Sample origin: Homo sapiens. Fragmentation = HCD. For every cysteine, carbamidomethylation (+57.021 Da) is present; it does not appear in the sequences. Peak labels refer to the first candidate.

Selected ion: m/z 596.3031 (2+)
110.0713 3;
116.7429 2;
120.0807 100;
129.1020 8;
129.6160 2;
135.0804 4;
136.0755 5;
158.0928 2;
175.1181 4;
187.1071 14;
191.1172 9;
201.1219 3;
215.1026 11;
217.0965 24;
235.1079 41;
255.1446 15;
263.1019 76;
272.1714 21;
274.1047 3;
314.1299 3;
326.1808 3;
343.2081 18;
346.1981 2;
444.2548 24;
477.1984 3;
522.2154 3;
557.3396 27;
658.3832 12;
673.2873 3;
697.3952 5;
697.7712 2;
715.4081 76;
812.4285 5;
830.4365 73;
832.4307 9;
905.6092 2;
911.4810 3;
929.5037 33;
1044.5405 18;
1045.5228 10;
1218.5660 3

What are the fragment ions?
175.12 y1 +R, 272.17 y2 +P, 343.21 y3 +A, 444.25 y4 +T, 557.34 y5 +L, 658.38 y6 +T, 715.41 y7 +G, 830.44 y8 +D, 929.50 y9 +V, 263.10 b2 +FD, 477.20 b4 +VD, 158.09 y1-NH3, 255.14 y2-NH3, 326.18 y3-NH3, 697.40 y7-H2O, 812.43 y8-H2O, 235.11 a2, 187.11 int. DV-CO, 215.10 int. DV, 274.10 int. DGT, 120.08 imm F

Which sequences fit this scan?
FDVDGTLTAPR 99%

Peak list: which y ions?
y1, y2, y3, y4, y5, y6, y7, y8 and y9.

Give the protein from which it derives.
Phosphomannomutase 2 (PMM2, O15305), residues 11 to 21.